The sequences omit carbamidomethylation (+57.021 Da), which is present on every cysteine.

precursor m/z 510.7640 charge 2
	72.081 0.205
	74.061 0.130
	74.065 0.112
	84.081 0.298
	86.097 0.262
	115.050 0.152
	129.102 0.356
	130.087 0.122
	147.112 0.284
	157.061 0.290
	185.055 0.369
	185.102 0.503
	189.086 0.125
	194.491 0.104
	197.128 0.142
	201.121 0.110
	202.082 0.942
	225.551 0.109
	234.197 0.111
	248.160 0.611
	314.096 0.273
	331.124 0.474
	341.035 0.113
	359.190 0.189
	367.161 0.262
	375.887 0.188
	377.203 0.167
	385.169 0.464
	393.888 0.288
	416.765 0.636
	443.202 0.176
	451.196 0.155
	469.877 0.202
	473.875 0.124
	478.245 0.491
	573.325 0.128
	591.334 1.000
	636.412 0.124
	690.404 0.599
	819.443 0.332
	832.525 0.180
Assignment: SNEVLTETK
Estimated confidence: 0.99
Modifications: none; Calculated mass: 1019.5135 Da; Matched intensity: 61%; Backbone bonds with an ion: 7 of 8; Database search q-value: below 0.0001; Source protein: Ribosome-recycling factor (frr, A0ABM5LWC9); Residues: 2-10; Taxon: Bacillus atrophaeus; Observed mass: 1019.513 Da
Fragment matches:
	72.081 0.205 (immonium V)
	74.061 0.130 (immonium T)
	74.065 0.112 (n/a)
	84.081 0.298 (immonium K-NH3)
	86.097 0.262 (immonium L/I)
	115.050 0.152 (n/a)
	129.102 0.356 (y1-H2O)
	130.087 0.122 (y1-NH3)
	147.112 0.284 (y1)
	157.061 0.290 (n/a)
	185.055 0.369 (b2-NH3)
	185.102 0.503 (n/a)
	189.086 0.125 (n/a)
	194.491 0.104 (n/a)
	197.128 0.142 (n/a)
	201.121 0.110 (n/a)
	202.082 0.942 (b2)
	225.551 0.109 (n/a)
	234.197 0.111 (n/a)
	248.160 0.611 (y2)
	314.096 0.273 (b3-NH3)
	331.124 0.474 (b3)
	341.035 0.113 (n/a)
	359.190 0.189 (y3-H2O)
	367.161 0.262 (n/a)
	375.887 0.188 (n/a)
	377.203 0.167 (y3)
	385.169 0.464 (n/a)
	393.888 0.288 (n/a)
	416.765 0.636 (n/a)
	443.202 0.176 (n/a)
	451.196 0.155 (n/a)
	469.877 0.202 (n/a)
	473.875 0.124 (n/a)
	478.245 0.491 (y4)
	573.325 0.128 (y5-H2O)
	591.334 1.000 (y5)
	636.412 0.124 (n/a)
	690.404 0.599 (y6)
	819.443 0.332 (y7)
	832.525 0.180 (n/a)

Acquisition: This sample is of Bacillus atrophaeus ATCC 9372 origin. Shotgun proteomics was used to catalogue the proteome of Bacillus atrophaeus spores, a biological indicator used to test decontamination procedures. Four spore protein samples were analysed. Conditions of this sample: strain: ATCC 9372; material: spores; extract: SDS-PAGE single band, trypsin digest. Digest: trypsin. Instrument used: Q Exactive HF.